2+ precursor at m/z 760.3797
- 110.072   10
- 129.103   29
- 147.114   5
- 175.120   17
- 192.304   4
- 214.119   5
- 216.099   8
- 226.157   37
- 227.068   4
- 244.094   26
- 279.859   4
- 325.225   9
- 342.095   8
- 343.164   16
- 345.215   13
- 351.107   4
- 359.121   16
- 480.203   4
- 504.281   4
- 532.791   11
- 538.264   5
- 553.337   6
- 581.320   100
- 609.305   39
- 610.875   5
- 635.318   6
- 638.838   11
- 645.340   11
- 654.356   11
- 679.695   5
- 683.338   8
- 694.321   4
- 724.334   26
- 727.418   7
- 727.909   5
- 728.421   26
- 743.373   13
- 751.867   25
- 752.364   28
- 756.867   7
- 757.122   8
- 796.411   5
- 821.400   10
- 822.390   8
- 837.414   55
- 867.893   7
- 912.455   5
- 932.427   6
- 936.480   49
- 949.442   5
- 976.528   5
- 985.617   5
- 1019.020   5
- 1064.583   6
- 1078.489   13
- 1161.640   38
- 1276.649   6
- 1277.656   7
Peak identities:
- y1 +R, 175.120
- y4 +SFE, 538.264
- y5 +A, 609.305
- y6 +D, 724.334
- y7 +L, 837.414
- y8 +V, 936.480
- y9 +K, 1064.583
- y9++, 532.791
- y10 +P, 1161.640
- y10++, 581.320
- y11 +D, 1276.649
- y11++, 638.838
- b2 +NE, 244.094
- b3 +D, 359.121
- b6 +PKV, 683.338
- b7 +L, 796.411
- b2-NH3, 227.068
- b3-NH3, 342.095
- a2, 216.099
- parent-NH3++, 751.867
- internal-PK, 226.157
- internal-PKV, 325.225
- internal-PKVLD, 553.337
- parent-NH3++ isotope, 752.364
- y11 isotope, 1277.656
Peptide call: NEDPKVLDASFER [0.99]
PTMs: none; Calculated monoisotopic mass: 1518.7314 Da; Matched intensity: 67%; Bonds covered: 9 of 12; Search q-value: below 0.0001; Protein: Phosphoglucomutase (DEACI_2489, A0A8S0X5N7); Neutral mass: 1518.745 Da; Residues whose order the peaks leave open: N1-E2, S10-E12

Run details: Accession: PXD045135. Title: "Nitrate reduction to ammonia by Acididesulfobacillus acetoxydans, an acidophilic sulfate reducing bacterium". This one is from Acididesulfobacillus acetoxydans. Recorded for this sample: strain: DSM 29876; material: cells; medium: anoxic basal medium with glycerol and yeast extract; time: mid-exponential phase; treatment: nitrate as electron acceptor (20 mM nitrate). The protease used was trypsin. Tandem mass spectra were obtained on Orbitrap Exploris 480 by means of HCD fragmentation.